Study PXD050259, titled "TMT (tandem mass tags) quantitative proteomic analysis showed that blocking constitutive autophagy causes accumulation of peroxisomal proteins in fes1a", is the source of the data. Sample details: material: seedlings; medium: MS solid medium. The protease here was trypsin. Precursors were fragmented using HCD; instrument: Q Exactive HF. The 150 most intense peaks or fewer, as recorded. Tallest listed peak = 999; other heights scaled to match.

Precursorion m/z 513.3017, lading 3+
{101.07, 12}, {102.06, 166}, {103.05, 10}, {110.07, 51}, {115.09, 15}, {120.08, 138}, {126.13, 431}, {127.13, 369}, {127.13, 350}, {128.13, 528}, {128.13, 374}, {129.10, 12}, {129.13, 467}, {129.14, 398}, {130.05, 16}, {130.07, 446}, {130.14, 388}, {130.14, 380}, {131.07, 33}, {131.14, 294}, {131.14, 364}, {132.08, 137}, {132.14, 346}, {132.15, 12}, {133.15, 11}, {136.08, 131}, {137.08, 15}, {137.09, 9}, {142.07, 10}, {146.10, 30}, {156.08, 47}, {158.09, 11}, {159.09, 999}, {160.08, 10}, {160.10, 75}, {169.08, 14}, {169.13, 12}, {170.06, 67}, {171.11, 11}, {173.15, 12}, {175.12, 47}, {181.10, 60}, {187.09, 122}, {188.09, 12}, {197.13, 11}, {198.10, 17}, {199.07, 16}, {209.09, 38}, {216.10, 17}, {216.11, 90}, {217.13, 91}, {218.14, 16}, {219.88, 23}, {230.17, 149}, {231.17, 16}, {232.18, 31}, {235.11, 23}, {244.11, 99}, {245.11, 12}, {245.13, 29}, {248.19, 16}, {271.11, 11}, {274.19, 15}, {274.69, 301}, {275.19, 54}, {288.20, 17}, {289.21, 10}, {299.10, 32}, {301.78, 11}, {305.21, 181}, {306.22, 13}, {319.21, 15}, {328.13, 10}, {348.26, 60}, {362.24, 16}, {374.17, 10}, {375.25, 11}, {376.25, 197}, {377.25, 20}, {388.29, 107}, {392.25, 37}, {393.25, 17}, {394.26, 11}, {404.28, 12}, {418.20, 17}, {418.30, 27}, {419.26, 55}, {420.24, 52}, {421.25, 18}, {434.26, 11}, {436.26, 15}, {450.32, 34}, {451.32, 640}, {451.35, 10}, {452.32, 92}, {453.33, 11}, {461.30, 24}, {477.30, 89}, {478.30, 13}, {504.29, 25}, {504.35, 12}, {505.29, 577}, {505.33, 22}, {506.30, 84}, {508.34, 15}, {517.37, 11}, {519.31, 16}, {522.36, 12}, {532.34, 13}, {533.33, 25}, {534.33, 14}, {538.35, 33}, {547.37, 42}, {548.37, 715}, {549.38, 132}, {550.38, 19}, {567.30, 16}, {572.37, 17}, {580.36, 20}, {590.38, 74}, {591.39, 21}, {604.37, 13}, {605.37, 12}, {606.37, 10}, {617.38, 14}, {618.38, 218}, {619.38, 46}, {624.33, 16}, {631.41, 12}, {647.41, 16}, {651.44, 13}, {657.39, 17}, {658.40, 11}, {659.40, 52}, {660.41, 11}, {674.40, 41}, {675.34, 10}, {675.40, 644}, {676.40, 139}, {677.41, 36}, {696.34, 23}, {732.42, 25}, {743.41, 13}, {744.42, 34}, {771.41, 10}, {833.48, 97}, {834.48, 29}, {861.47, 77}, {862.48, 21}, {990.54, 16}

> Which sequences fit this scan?
[+304.2071]-AEIGWEPK[+304.2071], 0.99

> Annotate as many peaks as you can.
102.06 immonium E, 126.13 reporter ion, 127.13 reporter ion, 127.13 reporter ion, 128.13 reporter ion, 128.13 reporter ion, 129.13 reporter ion, 129.14 reporter ion, 130.14 reporter ion, 130.14 reporter ion, 131.14 reporter ion, 131.14 reporter ion, 132.14 reporter ion, 132.15 reporter ion, 133.15 reporter ion, 159.09 immonium W, 160.10 immonium W 13C, 171.11 internal-IG, 216.11 internal-GW-CO, 244.11 internal-GW, 245.11 internal-GW 13C, 274.69 y2^2, 275.19 y2^2 13C, 305.21 tag ion, 306.22 tag ion 13C, 348.26 a1, 376.25 b1, 377.25 b1 13C, 451.32 y1, 452.32 y1 13C, 453.33 y1 13C2, 477.30 a2, 478.30 a2 13C, 505.29 b2, 506.30 b2 13C, 548.37 y2, 549.38 y2 13C, 550.38 y2 13C2, 590.38 a3, 591.39 a3 13C, 618.38 b3, 619.38 b3 13C, 647.41 a4, 657.39 b4-H2O, 658.40 b4-H2O 13C, 659.40 y3-H2O, 660.41 y3-H2O 13C, 675.40 b4, 676.40 b4 13C, 677.41 b4 13C2, 833.48 a5, 834.48 a5 13C, 861.47 b5, 862.48 b5 13C